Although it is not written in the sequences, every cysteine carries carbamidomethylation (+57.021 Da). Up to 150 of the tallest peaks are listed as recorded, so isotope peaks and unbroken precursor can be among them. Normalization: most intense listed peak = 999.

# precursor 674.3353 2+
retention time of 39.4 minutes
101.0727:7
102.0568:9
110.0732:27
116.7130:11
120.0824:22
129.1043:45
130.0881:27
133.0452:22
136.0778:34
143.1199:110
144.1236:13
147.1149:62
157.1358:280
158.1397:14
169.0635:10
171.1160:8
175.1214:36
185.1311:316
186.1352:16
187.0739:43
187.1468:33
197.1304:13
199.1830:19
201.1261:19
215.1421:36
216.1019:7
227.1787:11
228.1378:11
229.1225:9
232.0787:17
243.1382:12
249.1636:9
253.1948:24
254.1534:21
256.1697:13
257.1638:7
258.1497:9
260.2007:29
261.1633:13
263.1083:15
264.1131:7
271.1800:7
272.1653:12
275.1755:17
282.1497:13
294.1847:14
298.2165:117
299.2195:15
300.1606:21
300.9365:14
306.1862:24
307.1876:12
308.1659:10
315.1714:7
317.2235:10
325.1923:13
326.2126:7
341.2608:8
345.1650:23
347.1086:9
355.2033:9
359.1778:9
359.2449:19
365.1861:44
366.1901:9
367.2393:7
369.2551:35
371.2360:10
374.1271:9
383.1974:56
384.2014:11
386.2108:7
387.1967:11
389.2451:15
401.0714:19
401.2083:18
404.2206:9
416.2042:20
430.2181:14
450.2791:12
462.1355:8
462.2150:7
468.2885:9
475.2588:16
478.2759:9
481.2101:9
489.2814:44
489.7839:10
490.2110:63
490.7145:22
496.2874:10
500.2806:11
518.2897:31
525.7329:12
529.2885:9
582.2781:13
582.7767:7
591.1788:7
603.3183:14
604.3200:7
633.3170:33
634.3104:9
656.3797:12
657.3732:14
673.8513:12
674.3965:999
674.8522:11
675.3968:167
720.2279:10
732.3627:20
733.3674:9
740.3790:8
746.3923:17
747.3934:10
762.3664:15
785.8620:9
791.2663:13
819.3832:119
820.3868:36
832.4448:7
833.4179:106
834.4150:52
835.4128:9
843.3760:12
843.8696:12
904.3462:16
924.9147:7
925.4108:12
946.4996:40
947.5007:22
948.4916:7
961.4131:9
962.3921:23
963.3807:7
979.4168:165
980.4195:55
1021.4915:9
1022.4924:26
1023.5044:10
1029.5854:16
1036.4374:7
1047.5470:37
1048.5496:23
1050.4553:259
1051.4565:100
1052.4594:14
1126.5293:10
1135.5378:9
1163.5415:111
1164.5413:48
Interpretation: AIIACGEDEELK
Chance of being right: 99%
Calculated monoisotopic mass: 1346.6388 Da; Precursor error: +12.8 ppm; Explained intensity: 45%; Source protein: UDP-N-acetylmuramate--L-alanine ligase (murC, A0AAW9K8G0); Residues: 202-213; Residues the ladder does not order: A1-I2
Ions assigned:
- y1, 147.1149
- y2, 260.2007
- y3, 389.2451
- y4, 518.2897
- y5, 633.3170
- y6, 762.3664
- y7, 819.3832
- y8, 979.4168
- y8++, 490.2110
- y9, 1050.4553
- y9++, 525.7329
- y10, 1163.5415
- y10++, 582.2781
- b2, 185.1311
- b3, 298.2165
- b4, 369.2551
- b5, 529.2885
- y1-H2O, 129.1043
- y1-NH3, 130.0881
- y3-H2O, 371.2360
- y4-H2O, 500.2806
- y8-H2O, 961.4131
- y8-NH3, 962.3921
- y8-H2O++, 481.2101
- a2, 157.1358
- a4, 341.2608
- int II-CO, 199.1830
- int EL-CO, 215.1421
- int II, 227.1787
- int AC, 232.0787
- int EL, 243.1382
- int IAC, 345.1650
- int CGE, 347.1086
- int EDE, 374.1271
- int CGED, 462.1355
- E immonium, 102.0568
- C(cam) immonium, 133.0452
- a2 iso1, 158.1397
- b2 iso1, 186.1352
- b3 iso1, 299.2195
- y8++ iso1, 490.7145
- y10++ iso1, 582.7767
- y7 iso1, 820.3868
- y8 iso1, 980.4195
- y9 iso1, 1051.4565
- y9 iso2, 1052.4594
- y10 iso1, 1164.5413
Probably co-isolated: EGLTITEQAEQK, 2+, precursor 673.85. Ions: b2 187.0739, y2 275.1755, b3 300.1606, b4 401.2083, y3 404.2206, y4 475.2588, y5 603.3183, y6 732.3627, y8 946.4996, y9 1047.5470

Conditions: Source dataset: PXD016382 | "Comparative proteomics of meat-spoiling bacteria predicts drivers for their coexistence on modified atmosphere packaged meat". Sample details: material: bacterial cells; medium: meat simulation medium; time: exponential growth phase. The peptides come from proteins digested with trypsin. Measured on Q Exactive HF-X (HCD).